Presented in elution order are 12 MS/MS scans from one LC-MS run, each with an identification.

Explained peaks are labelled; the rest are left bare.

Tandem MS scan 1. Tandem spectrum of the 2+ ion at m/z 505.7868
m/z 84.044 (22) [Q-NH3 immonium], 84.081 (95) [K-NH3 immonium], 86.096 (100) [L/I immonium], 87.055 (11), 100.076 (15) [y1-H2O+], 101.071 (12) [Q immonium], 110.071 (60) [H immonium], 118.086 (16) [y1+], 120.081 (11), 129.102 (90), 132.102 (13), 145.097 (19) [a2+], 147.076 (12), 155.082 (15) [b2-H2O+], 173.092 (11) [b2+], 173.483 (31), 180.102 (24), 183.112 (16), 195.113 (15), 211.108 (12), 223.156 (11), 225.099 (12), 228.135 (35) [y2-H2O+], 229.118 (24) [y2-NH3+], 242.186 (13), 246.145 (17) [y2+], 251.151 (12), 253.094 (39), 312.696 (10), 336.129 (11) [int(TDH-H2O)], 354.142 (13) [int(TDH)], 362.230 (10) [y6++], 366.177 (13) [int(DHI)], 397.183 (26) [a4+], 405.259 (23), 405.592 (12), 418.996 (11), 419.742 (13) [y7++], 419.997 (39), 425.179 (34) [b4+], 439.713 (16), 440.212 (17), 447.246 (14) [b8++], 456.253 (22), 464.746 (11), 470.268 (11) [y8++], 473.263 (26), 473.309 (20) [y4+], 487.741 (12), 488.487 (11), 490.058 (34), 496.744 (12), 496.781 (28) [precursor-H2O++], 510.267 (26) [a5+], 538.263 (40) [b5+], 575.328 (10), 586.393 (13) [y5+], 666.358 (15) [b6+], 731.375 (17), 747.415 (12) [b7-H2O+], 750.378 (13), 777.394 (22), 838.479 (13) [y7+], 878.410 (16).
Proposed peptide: ATDHIKVQV
Reliability: 99%
Other possibilities: nothing close
Mods: none; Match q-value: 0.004; Residues the ladder does not order: none

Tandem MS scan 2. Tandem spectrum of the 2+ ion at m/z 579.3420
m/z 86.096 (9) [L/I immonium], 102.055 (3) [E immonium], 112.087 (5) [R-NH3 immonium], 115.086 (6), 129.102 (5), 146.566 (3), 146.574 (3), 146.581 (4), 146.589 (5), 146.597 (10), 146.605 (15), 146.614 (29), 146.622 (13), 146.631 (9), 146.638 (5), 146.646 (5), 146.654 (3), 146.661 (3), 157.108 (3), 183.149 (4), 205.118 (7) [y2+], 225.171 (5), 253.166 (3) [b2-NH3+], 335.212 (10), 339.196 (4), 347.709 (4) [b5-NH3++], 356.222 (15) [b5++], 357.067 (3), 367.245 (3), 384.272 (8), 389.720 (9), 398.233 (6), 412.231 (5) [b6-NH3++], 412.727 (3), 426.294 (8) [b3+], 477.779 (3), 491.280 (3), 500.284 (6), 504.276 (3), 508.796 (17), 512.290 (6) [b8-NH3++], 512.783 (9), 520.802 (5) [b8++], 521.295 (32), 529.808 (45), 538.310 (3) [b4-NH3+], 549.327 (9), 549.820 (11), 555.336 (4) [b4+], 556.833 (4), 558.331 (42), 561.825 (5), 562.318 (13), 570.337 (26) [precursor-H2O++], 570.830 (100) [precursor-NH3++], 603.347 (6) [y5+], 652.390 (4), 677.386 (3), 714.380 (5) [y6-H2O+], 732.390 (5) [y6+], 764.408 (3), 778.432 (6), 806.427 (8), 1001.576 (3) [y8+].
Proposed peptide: RLRERELSV
Reliability: 99%
Other possibilities: nothing close
Mods: none; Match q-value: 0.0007; Residues the ladder does not order: L2-R3, E6-L7

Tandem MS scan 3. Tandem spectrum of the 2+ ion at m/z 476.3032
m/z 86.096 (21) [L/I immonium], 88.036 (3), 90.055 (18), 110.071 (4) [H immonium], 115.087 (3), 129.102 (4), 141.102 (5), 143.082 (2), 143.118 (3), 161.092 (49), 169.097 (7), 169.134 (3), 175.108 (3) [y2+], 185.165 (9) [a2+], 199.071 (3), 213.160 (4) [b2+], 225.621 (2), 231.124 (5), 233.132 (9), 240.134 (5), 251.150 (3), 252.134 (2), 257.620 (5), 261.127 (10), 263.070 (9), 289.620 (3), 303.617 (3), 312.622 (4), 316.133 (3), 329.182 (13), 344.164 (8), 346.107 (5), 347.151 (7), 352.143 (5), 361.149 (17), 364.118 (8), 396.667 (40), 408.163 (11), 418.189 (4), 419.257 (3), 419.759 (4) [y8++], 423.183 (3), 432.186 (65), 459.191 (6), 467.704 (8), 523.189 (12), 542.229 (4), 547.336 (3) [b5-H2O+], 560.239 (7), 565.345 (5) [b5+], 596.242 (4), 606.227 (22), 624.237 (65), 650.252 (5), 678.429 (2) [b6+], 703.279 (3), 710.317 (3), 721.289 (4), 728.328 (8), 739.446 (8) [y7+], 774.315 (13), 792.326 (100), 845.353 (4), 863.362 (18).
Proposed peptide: IVSKHLVGV
Reliability: 90%
Other possibilities: nothing close
Mods: none; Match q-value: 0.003; Residues the ladder does not order: S3-H5, G8-V9

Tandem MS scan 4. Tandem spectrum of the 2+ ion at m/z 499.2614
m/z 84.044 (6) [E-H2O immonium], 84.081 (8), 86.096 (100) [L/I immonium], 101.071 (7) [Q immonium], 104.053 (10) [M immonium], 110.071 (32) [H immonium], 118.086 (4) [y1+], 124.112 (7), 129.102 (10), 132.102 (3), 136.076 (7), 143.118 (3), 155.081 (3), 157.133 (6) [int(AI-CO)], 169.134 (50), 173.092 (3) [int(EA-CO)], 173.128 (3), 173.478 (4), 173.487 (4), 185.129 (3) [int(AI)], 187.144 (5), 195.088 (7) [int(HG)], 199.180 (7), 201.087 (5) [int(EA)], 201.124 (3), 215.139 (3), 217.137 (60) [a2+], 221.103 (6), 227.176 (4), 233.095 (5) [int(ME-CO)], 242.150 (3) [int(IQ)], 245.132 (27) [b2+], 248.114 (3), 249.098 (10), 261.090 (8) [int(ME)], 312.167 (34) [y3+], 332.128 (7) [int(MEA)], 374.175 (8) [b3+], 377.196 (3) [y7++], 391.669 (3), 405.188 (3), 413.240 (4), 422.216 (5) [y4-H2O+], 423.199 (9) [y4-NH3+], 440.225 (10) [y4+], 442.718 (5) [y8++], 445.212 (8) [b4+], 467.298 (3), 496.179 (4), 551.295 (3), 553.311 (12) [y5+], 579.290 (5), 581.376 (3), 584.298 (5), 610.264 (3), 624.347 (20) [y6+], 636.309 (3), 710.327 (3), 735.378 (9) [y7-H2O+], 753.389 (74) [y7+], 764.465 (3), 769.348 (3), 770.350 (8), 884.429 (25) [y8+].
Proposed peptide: IMEAIQHGV
Reliability: 99%
Other possibilities: nothing close
Mods: none; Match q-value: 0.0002; Residues the ladder does not order: H7-G8

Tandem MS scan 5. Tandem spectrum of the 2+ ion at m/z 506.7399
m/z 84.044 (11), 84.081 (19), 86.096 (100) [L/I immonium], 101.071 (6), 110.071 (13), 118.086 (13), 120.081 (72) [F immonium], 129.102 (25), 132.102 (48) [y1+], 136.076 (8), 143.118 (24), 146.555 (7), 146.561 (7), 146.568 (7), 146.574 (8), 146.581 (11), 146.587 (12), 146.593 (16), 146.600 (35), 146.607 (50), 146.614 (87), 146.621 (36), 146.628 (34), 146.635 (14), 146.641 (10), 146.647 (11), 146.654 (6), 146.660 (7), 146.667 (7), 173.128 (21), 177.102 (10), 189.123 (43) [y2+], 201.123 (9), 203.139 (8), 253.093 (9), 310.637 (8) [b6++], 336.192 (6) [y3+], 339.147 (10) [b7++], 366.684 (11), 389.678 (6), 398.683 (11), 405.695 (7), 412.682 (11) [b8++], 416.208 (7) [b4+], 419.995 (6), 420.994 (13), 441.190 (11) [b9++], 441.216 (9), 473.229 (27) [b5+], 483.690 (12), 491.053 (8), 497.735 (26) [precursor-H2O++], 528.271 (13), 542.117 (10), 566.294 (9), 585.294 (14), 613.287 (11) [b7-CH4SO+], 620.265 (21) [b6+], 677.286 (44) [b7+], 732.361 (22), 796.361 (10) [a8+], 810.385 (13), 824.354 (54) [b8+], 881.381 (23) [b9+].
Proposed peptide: RMGAGM[+15.9949]GFGL
Reliability: 99%
Other possibilities: nothing close
Mods: oxidation on M6; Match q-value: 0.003; Residues the ladder does not order: R1-A4

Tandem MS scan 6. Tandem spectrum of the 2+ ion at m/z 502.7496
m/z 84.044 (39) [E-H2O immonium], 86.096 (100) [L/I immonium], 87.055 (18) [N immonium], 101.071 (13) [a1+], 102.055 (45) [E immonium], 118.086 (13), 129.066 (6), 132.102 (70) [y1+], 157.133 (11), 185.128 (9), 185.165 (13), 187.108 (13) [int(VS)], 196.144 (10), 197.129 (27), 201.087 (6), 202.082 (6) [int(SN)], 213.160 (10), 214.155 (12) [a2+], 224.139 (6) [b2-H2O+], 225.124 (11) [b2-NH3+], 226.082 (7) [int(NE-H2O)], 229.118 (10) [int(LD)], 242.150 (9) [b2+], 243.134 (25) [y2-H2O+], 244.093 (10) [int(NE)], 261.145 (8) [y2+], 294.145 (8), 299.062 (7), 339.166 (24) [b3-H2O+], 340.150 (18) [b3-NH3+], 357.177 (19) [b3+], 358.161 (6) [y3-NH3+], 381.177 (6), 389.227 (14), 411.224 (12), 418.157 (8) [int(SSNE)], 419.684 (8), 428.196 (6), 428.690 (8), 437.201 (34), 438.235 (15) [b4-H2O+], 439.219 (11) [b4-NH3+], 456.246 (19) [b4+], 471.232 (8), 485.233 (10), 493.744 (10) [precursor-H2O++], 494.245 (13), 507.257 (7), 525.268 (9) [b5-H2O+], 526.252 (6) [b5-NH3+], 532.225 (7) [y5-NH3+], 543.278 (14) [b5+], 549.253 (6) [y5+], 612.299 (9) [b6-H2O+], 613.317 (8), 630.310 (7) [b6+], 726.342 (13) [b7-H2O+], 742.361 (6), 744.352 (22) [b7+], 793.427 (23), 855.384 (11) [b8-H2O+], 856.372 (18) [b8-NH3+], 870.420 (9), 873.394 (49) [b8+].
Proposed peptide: QLDVSSNEL
Reliability: 99%
Other possibilities: nothing close
Mods: none; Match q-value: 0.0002; Residues the ladder does not order: Q1-L2

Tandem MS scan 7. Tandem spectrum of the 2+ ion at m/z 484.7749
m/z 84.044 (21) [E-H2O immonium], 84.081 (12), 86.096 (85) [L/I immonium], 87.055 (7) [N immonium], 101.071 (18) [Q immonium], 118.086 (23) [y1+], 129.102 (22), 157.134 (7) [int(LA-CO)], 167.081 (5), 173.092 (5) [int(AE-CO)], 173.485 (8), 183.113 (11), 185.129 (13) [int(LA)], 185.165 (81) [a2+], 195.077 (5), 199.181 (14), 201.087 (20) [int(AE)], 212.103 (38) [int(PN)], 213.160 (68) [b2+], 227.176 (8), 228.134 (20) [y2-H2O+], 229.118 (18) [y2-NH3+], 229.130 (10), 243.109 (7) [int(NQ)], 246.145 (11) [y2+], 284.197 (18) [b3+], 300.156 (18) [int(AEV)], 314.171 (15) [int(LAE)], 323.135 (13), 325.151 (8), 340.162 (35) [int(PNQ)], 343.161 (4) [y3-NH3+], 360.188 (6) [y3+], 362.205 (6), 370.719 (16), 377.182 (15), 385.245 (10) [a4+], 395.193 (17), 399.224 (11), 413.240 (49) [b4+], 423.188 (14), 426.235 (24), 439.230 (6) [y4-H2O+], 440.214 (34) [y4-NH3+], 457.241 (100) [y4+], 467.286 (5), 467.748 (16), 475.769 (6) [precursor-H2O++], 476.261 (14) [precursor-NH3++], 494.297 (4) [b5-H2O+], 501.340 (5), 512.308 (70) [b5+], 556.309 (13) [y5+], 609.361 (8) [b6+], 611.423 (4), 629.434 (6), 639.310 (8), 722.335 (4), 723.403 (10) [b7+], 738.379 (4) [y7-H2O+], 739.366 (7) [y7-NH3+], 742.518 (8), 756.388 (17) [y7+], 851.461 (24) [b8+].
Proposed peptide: VLAEVPNQV
Reliability: 99%
Other possibilities: nothing close
Mods: none; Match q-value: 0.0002; Residues the ladder does not order: V1-L2

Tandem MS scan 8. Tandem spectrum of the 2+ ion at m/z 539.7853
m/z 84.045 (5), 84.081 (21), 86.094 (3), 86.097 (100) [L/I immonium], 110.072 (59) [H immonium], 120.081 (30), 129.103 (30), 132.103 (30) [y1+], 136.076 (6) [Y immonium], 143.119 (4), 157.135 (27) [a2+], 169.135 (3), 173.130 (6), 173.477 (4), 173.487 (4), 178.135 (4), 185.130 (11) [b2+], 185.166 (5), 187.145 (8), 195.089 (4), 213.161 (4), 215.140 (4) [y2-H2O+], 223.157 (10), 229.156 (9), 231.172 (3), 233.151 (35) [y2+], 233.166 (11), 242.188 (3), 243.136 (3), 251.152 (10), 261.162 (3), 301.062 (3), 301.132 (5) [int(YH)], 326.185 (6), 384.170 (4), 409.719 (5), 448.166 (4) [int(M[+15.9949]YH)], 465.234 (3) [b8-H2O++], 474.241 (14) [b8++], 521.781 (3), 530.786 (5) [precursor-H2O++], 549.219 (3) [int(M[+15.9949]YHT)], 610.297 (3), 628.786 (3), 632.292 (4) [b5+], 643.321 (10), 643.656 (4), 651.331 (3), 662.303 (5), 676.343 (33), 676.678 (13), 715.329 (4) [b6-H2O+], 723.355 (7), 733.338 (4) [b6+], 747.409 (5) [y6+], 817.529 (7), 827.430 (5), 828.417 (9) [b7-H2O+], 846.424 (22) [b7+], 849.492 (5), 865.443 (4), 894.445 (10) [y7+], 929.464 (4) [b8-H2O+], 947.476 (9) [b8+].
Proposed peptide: ALM[+15.9949]YHTITL
Reliability: 99%
Other possibilities: nothing close
Mods: oxidation on M3; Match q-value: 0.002; Residues the ladder does not order: A1-L2, Y4-H5

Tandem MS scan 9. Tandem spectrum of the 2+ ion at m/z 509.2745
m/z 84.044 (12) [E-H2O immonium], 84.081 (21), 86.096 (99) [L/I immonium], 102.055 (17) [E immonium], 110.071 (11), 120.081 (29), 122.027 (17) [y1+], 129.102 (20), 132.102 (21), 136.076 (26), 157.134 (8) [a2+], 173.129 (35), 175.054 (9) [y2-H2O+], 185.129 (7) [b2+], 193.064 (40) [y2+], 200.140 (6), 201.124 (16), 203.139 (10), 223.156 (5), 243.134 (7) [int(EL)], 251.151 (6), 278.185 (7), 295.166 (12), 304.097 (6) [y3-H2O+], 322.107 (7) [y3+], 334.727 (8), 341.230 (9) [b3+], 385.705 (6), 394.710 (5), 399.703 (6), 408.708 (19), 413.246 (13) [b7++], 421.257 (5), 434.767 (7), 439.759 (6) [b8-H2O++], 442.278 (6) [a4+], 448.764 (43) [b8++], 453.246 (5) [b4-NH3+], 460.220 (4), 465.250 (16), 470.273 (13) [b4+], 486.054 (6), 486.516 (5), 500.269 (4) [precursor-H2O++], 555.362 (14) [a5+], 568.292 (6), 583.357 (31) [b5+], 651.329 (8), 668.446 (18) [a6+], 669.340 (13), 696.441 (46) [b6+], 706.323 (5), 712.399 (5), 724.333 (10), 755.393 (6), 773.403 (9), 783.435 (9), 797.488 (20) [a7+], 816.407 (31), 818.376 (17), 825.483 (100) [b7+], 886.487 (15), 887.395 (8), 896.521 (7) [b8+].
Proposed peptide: ALRELLEAC
Reliability: 99%
Other possibilities: nothing close
Mods: none; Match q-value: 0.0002; Residues the ladder does not order: A1-L2

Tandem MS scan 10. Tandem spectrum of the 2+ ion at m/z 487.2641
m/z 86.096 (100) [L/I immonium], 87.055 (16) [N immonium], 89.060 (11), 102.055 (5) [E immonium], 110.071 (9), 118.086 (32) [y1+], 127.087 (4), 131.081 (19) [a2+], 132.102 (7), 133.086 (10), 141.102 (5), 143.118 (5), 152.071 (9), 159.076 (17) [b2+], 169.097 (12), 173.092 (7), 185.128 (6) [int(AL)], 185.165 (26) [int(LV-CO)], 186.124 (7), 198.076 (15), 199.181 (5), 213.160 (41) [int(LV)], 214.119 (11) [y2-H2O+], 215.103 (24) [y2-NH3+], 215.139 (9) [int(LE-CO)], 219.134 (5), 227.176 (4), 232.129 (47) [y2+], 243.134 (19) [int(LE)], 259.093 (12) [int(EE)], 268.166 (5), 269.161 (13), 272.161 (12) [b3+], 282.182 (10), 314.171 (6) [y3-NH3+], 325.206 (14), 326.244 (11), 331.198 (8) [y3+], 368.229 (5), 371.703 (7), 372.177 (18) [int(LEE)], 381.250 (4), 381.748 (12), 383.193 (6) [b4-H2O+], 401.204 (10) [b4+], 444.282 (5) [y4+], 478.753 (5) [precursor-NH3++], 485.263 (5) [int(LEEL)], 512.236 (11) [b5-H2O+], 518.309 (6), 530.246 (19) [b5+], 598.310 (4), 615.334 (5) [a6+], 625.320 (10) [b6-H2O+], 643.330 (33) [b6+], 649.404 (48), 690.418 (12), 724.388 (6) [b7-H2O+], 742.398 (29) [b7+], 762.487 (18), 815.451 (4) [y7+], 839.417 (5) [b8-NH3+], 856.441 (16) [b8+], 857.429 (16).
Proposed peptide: SALEELVNV
Reliability: 99%
Other possibilities: nothing close
Mods: none; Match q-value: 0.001; Residues the ladder does not order: S1-A2

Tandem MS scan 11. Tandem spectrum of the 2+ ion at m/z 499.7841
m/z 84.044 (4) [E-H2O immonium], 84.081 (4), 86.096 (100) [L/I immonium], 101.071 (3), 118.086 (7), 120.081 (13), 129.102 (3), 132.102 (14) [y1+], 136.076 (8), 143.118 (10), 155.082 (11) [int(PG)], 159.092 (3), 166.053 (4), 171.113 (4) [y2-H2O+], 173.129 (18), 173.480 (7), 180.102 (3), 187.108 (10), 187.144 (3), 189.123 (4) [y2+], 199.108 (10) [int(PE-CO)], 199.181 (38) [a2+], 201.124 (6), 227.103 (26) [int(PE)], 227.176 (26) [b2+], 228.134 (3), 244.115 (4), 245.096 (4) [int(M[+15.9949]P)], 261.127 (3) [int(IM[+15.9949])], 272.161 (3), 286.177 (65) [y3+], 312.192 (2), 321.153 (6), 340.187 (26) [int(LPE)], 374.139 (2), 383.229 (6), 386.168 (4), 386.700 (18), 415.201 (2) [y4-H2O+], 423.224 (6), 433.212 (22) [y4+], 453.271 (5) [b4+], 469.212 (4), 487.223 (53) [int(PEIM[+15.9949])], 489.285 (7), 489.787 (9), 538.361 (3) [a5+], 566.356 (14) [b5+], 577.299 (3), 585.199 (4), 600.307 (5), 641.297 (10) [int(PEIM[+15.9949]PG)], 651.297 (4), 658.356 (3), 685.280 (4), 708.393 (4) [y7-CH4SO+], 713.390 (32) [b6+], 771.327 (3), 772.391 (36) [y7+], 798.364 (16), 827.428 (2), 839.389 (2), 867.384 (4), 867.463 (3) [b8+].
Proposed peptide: LLPEIM[+15.9949]PGL
Reliability: 99%
Other possibilities: nothing close
Mods: oxidation on M6; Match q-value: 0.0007; Residues the ladder does not order: P3-E4

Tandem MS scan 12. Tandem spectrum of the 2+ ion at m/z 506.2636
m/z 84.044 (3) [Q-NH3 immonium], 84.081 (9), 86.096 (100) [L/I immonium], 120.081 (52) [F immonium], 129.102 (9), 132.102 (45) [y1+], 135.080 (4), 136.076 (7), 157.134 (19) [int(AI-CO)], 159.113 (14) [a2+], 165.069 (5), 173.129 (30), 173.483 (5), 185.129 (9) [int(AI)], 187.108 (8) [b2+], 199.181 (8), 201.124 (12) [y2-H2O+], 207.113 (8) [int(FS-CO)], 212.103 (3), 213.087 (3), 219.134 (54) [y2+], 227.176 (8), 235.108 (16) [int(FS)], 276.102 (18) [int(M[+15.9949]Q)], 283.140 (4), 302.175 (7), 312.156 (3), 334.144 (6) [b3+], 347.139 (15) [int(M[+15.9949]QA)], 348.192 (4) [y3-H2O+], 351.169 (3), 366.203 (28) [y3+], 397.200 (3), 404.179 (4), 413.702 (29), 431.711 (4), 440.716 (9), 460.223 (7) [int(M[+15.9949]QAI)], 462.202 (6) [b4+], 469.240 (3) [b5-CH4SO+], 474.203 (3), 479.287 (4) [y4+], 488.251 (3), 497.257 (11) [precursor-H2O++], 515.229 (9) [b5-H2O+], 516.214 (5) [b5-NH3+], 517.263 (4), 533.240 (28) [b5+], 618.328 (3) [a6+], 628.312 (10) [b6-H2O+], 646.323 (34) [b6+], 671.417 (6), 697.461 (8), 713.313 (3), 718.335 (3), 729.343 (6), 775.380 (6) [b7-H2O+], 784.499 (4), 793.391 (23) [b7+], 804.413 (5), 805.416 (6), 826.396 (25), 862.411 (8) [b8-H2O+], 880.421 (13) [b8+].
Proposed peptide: SVM[+15.9949]QAIFSI
Reliability: 99%
Other possibilities: nothing close
Mods: oxidation on M3; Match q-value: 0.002; Residues the ladder does not order: S1-V2

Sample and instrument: The biological material was derived from Homo sapiens. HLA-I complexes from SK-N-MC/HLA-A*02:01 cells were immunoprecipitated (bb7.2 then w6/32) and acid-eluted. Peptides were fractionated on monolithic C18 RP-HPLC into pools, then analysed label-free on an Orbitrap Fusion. These peptides were analyzed without prior protease digestion. Mass spectrometer Orbitrap Fusion, fragmentation HCD.